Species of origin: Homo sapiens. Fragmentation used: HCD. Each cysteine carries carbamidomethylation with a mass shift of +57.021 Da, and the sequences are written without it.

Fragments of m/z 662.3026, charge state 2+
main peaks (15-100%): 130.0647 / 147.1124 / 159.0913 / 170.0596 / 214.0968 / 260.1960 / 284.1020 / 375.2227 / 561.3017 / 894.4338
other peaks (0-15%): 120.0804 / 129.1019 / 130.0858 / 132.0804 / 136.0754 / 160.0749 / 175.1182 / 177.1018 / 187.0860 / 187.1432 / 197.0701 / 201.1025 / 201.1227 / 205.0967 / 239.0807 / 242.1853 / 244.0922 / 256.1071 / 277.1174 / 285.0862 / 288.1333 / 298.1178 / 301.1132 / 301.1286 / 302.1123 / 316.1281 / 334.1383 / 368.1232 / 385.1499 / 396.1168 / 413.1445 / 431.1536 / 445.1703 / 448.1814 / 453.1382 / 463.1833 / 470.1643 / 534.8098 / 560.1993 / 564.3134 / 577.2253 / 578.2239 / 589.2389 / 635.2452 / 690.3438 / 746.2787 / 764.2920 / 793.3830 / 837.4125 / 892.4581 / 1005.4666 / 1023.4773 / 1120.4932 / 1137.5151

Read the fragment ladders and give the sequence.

The precursor at m/z 662.3026, charge 2+, has a neutral mass of 1322.591 Da.

Take water plus a proton (19.018) as the start and read the y series from the C-terminus:
y1 147.1124: +128.0946 = K
y2 260.1960: +113.0836 = L/I
y3 375.2227: +115.0267 = D
y4 561.3017: +186.0790 = W
y5 690.3438: +129.0421 = E
y6 837.4125: +147.0687 = F
y7 894.4338: +57.0213 = G
y8 1023.4773: +129.0435 = E
y9 1137.5151: +114.0378 = N
Intact peptide (MH+) less the final y ion: 186.08 = W

Calculated mass 1322.593 Da; matched peptide WNEGFEWDLK. The steps do not tell L from I, so the letters chosen there are not shown by the ladders.

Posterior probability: 99%
Interpreted peaks: 120.0804 [Imm-F]; 129.1019 [y1-H2O]; 130.0858 [y1-NH3]; 147.1124 [y1]; 159.0913 [Imm-W]; 177.1018 [int. GF-CO]; 205.0967 [int. GF]; 242.1853 [y2-H2O]; 244.0922 [int. NE]; 260.1960 [y2]; 277.1174 [int. FE]; 284.1020 [b2-NH3]; 288.1333 [int. EW-CO]; 298.1178 [int. EW-H2O]; 301.1132 [int. NEG]; 301.1286 [b2]; 302.1123 [int. WD]; 316.1281 [int. EW]; 334.1383 [int. EGF]; 375.2227 [y3]; 413.1445 [b3-NH3]; 431.1536 [int. EWD]; 448.1814 [int. NEGF]; 463.1833 [int. EGFE]; 470.1643 [b4-NH3]; 561.3017 [y4]; 578.2239 [int. FEWD]; 690.3438 [y5]; 746.2787 [b6-NH3]; 837.4125 [y6]; 894.4338 [y7]; 1005.4666 [y8-H2O]; 1023.4773 [y8]; 1120.4932 [y9-NH3]; 1137.5151 [y9]